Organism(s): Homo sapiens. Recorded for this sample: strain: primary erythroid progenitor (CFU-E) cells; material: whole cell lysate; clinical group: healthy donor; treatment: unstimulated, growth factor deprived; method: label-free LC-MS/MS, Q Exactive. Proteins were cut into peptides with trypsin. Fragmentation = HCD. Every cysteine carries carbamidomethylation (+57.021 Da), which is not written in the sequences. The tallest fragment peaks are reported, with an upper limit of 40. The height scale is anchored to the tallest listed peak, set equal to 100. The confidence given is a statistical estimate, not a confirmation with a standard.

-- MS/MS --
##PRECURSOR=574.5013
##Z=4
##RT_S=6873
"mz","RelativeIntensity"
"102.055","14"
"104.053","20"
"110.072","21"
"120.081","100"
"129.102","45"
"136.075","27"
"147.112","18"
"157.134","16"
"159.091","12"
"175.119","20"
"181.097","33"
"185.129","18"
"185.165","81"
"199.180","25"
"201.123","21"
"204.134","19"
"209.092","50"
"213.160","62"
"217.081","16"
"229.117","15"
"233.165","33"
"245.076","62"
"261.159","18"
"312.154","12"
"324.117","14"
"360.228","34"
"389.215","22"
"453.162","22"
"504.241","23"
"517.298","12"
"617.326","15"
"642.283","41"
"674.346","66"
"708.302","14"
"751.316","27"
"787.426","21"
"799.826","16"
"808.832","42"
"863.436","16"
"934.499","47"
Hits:
1. [Gln->pyro-Glu]-QPDELLDSMSDWCKEHHGK	0.90
Mods: cyclisation to pyroglutamate on the N-terminus | Elemental formula: C97H143N27O34S2 | Calculated monoisotopic mass: 2293.9732 Da | Precursor mass error: +1.3 ppm | Share of listed intensity explained: 33% | Cleavages seen: 8 of 18 | Protein: Oligoribonuclease, mitochondrial (REXO2, Q9Y3B8) | Species: Homo sapiens | Observed mass: 2293.976 Da
Peak annotations:
y1 147.112
y2 204.134
y10^2+ 642.283
y12^2+ 751.316
y13^2+ 808.832
b2 209.092
b3 324.117
b4 453.162
y1-18 129.102
y13-18^2+ 799.826
a2 181.097
imm E 102.055
imm M 104.053
imm H 110.072
imm W 159.091